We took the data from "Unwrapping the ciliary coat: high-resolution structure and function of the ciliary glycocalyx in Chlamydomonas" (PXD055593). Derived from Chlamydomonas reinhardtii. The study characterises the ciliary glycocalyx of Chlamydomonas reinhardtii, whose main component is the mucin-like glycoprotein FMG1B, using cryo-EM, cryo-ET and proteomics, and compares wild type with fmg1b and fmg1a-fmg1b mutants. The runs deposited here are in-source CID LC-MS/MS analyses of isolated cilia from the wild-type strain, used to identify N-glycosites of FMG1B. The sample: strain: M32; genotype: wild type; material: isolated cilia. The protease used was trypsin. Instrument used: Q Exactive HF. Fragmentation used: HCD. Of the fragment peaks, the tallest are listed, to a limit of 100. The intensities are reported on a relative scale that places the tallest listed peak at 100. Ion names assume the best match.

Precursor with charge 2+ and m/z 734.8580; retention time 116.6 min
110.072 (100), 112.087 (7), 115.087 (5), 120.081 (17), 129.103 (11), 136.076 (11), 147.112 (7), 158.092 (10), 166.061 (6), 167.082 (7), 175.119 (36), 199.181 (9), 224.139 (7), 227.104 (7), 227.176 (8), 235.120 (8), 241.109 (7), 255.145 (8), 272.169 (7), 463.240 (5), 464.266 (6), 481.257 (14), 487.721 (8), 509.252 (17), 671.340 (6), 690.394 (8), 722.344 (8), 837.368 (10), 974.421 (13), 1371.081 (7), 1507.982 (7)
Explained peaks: 175.119 is y1 +R, 464.266 is y4 +FAA, 722.344 is y6 +EE, 837.368 is y7 +D, 974.421 is y8 +H, 487.721 is y8²⁺, 227.176 is b2 +IL, 158.092 is y1-NH3, 199.181 is a2, 110.072 is imm. H, 112.087 is imm. R-NH3, 120.081 is imm. F
Leading candidate: ILMHHDEEFAAR
Probability correct: 0.99
Lower-ranked matches: none close
Theoretical neutral mass: 1467.6929 Da
Mass error: +5.8 ppm
Intensity explained: 60%
From protein: Fungal lipase-type domain-containing protein (CHLRE_09g390615v5, A0A2K3DE56)
Position in protein: 271-282
Stretches of unproven order: M3-H4, F9-A11